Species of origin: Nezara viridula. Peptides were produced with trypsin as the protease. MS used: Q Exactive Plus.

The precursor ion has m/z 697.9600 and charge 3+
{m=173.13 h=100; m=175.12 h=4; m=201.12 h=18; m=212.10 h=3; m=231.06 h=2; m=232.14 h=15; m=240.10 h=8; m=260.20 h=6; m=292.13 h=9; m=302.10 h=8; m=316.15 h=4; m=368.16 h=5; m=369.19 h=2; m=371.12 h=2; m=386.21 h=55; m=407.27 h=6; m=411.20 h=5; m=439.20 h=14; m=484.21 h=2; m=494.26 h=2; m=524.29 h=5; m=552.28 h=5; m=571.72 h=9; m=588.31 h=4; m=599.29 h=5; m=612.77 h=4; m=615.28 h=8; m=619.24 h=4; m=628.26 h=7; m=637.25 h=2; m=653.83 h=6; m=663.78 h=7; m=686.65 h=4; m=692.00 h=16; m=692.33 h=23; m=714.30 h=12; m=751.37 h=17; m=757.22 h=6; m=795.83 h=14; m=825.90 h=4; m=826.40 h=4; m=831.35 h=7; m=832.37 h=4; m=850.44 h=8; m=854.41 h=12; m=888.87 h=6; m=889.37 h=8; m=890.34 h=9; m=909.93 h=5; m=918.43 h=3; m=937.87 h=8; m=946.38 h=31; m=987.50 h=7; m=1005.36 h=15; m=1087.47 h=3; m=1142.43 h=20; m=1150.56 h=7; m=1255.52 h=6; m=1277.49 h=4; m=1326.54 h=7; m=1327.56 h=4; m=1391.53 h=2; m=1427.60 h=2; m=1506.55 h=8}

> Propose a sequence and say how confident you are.
- SIDDAYTALHDC(+57.02)DNDPNR (confidence 0.99)

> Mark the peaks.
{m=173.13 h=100 [a2+]; m=175.12 h=4 [y1+]; m=201.12 h=18 [b2+]; m=212.10 h=3 [internal PN]; m=231.06 h=2 [internal DD]; m=232.14 h=15 [unassigned]; m=240.10 h=8 [unassigned]; m=260.20 h=6 [unassigned]; m=292.13 h=9 [unassigned]; m=302.10 h=8 [internal DDA]; m=316.15 h=4 [b3+]; m=368.16 h=5 [unassigned]; m=369.19 h=2 [y3-NH3+]; m=371.12 h=2 [unassigned]; m=386.21 h=55 [y3+]; m=407.27 h=6 [unassigned]; m=411.20 h=5 [unassigned]; m=439.20 h=14 [unassigned]; m=484.21 h=2 [b5-H2O+]; m=494.26 h=2 [unassigned]; m=524.29 h=5 [unassigned]; m=552.28 h=5 [unassigned]; m=571.72 h=9 [y9++]; m=588.31 h=4 [unassigned]; m=599.29 h=5 [unassigned]; m=612.77 h=4 [unassigned]; m=615.28 h=8 [y5+]; m=619.24 h=4 [unassigned]; m=628.26 h=7 [y10++]; m=637.25 h=2 [unassigned]; m=653.83 h=6 [unassigned]; m=663.78 h=7 [y11++]; m=686.65 h=4 [unassigned]; m=692.00 h=16 [unassigned]; m=692.33 h=23 [unassigned]; m=714.30 h=12 [y12++]; m=751.37 h=17 [unassigned]; m=757.22 h=6 [unassigned]; m=795.83 h=14 [y13++]; m=825.90 h=4 [unassigned]; m=826.40 h=4 [unassigned]; m=831.35 h=7 [y14++]; m=832.37 h=4 [unassigned]; m=850.44 h=8 [unassigned]; m=854.41 h=12 [unassigned]; m=888.87 h=6 [y15++]; m=889.37 h=8 [y15++ isotope]; m=890.34 h=9 [y7+]; m=909.93 h=5 [unassigned]; m=918.43 h=3 [unassigned]; m=937.87 h=8 [y16-NH3++]; m=946.38 h=31 [y16++]; m=987.50 h=7 [unassigned]; m=1005.36 h=15 [y8+]; m=1087.47 h=3 [unassigned]; m=1142.43 h=20 [y9+]; m=1150.56 h=7 [unassigned]; m=1255.52 h=6 [y10+]; m=1277.49 h=4 [unassigned]; m=1326.54 h=7 [y11+]; m=1327.56 h=4 [unassigned]; m=1391.53 h=2 [unassigned]; m=1427.60 h=2 [y12+]; m=1506.55 h=8 [unassigned]}
Probably co-isolated: QQQGSEQGVYHVYLQDGR (3+, m/z 698.00): y2+ 232.14, y5+ 588.31, y6+ 751.37, y7+ 850.44, y8+ 987.50, y9+ 1150.56